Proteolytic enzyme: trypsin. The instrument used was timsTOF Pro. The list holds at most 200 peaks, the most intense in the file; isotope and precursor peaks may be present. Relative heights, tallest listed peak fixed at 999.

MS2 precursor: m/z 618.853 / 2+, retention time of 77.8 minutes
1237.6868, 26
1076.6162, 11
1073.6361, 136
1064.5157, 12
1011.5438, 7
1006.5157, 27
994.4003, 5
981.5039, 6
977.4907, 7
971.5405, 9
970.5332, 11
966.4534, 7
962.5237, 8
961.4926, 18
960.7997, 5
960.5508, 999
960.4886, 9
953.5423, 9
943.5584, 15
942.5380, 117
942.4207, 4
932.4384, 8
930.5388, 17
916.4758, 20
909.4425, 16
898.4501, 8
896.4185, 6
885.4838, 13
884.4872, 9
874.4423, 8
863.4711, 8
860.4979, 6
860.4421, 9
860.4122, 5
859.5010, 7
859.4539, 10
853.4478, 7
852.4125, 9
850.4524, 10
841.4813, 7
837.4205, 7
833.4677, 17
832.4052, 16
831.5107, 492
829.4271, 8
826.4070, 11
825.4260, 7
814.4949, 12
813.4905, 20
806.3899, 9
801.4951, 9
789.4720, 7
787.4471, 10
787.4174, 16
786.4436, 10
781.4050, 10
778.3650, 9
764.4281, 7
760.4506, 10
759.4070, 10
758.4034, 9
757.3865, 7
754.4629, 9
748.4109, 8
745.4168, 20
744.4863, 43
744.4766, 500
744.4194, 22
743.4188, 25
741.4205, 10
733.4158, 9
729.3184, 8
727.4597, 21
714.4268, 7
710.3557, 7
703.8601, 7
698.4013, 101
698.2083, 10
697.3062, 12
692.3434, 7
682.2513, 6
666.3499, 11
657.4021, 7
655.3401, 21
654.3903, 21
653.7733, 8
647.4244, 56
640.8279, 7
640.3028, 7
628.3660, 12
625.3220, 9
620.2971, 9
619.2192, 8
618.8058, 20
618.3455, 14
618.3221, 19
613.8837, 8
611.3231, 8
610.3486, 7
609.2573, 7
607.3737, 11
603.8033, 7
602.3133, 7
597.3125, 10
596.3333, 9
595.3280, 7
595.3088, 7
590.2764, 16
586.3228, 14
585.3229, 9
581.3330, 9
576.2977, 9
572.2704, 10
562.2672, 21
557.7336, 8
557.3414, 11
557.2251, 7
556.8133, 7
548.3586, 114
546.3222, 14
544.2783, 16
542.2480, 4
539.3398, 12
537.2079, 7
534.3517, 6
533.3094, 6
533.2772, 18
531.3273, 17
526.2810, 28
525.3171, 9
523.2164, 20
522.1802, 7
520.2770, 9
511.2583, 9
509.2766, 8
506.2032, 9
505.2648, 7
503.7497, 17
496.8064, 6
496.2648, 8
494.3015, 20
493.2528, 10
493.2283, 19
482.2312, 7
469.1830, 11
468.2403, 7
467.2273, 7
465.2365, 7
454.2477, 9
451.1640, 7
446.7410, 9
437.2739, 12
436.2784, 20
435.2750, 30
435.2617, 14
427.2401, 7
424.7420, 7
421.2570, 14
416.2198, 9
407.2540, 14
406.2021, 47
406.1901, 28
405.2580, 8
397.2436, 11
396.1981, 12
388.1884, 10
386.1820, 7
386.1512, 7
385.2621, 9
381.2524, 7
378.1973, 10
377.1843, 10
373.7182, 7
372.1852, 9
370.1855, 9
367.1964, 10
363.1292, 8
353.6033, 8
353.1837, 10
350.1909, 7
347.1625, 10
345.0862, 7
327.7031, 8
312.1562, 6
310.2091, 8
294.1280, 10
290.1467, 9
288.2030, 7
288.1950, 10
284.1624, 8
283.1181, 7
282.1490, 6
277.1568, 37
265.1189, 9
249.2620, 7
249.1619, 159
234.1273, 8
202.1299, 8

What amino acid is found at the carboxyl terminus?
Arginine [R].

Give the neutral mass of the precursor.
From (m/z − 1.00728) × 2 we get 1235.691 Da.

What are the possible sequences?
YIESPVLFLR
Estimated confidence: very high, 99%

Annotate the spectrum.
mz,ion
960.5508,y8
744.4766,y6
831.5107,y7
249.1619,a2
1073.6361,y9
942.5380,y8-H2O
548.3586,y4
647.4244,y5
406.2021,b3
277.1568,b2
435.2750,y3
727.4597,y6-NH3
813.4905,y7-H2O
493.2283,b4
531.3273,y4-NH3
590.2764,b5
407.2540,y7-H2O^2
814.4949,y7-H2O 13C
397.2436,int(SPVL)
388.1884,b3-H2O
378.1973,a3
572.2704,b5-H2O
284.1624,int(SPV)
288.2030,y2
465.2365,a4
610.3486,p-NH3^2

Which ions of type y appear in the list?
y2, y3, y4, y5, y6, y7, y8 and y9.